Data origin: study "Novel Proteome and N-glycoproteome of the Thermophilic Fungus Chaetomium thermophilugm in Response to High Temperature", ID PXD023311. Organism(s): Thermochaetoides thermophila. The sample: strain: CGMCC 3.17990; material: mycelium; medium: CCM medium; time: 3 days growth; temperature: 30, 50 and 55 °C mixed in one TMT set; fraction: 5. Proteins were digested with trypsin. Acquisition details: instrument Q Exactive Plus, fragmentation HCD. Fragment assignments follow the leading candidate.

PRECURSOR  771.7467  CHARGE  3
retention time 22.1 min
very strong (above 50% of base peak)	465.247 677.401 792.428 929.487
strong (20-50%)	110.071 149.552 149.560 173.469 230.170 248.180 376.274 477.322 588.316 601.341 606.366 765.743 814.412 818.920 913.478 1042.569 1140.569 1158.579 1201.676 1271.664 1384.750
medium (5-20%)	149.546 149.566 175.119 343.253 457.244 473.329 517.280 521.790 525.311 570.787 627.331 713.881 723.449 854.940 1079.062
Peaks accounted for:
376.27: y1 +K(+229.16)
477.32: y2 +T
606.37: y3 +E
677.40: y4 +A
792.43: y5 +D
929.49: y6 +H
465.25: y6(2+)
1042.57: y7 +I
521.79: y7(2+)
517.28: b3 +(+229.16)-ASE
588.32: b4 +A
814.41: b6 +PE
913.48: b7 +V
1158.58: b10 +SGT
1271.66: b11 +I
1384.75: b12 +I
818.92: b14(2+) +HD
1140.57: b10-H2O
765.74: precursor-H2O(3+)
110.07: H immonium
230.17: tag ion
Sequence: (+229.16)-ASEAPEVSGTIIHDAETK(+229.16) 0.99
Mods: a TMT 6/10/11-plex tag on the N-terminus and a TMT 6/10/11-plex tag on K18
Elemental formula: C94[13C]8H167N23[15N]2O35
Calculated monoisotopic mass: 2312.2266 Da
Mass error: -3.6 ppm
Bond coverage: 12 of 17
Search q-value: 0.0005
Organism: Chaetomium thermophilum
Measured neutral mass: 2312.218 Da
Residues whose order the peaks leave open: A1-E3, P5-E6, S8-T10